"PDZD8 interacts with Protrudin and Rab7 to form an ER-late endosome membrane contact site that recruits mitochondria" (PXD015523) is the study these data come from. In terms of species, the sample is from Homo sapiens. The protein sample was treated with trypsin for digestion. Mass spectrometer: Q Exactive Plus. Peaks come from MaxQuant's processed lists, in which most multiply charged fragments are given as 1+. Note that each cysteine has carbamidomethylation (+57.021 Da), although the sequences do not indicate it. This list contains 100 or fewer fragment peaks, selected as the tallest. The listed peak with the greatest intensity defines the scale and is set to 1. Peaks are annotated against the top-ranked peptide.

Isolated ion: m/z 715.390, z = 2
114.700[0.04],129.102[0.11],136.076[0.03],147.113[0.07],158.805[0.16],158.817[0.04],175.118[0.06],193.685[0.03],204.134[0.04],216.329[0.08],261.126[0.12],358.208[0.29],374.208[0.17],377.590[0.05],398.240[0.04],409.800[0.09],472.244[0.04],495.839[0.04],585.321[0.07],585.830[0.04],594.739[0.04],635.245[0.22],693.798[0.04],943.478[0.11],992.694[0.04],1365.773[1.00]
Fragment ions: 129.102 (y1-H2O); 147.113 (y1); 204.134 (y2); 261.126 (b2); 358.208 (y4); 374.208 (b3); 472.244 (y5); 585.321 (b10++); 943.478 (y9)
Candidate: LM[Oxidation]LLEKDVNPGGK [99%]
Modifications: oxidation on M2
Formula: C62H108N16O20S
Explained intensity: 34%
From protein: Serine/arginine repetitive matrix protein 2 (SRRM2, Q9UQ35)
Organism: Homo sapiens